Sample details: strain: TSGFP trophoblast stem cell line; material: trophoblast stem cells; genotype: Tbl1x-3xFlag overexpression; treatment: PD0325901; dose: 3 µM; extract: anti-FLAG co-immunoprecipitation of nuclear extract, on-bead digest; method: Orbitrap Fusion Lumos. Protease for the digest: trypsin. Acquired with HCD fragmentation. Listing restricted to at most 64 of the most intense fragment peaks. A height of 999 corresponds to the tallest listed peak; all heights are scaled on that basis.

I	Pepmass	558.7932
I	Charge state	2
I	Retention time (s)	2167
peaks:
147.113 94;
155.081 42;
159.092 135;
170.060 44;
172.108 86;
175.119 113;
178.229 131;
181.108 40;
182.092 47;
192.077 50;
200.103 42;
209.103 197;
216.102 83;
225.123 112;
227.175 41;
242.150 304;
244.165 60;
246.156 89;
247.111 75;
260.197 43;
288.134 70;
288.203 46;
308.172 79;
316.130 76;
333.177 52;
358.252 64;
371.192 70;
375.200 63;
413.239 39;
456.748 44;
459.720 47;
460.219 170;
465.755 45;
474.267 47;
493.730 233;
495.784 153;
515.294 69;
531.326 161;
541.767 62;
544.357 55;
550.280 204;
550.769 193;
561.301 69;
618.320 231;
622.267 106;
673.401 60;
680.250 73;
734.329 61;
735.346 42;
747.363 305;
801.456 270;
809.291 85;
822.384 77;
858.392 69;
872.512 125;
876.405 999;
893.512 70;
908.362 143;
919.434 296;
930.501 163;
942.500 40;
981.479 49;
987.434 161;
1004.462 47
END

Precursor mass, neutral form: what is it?
Neutral mass = 2 × (m/z − 1.00728) = 1115.572 Da.

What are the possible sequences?
WEQEQIRK
Match confidence: 0.99

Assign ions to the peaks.
- y6, 801.456
- p-NH3²⁺, 550.280
- y7, 930.501
- Imm-W, 159.092
- y1, 147.113
- b2, 316.130
- a2, 288.134
- y5, 673.401
- y4, 544.357
- y7²⁺, 465.755
- y7-H2O²⁺, 456.748
Probable co-eluting peptide: LQEEGSVEAR, charge 2, m/z 559.28; its peaks: y1 175.119, b2 242.150, y2 246.156, b3 371.192, y3 375.200, y4 474.267, y5 561.301, y6 618.320, y7 747.363, y8 876.405, y9 1004.462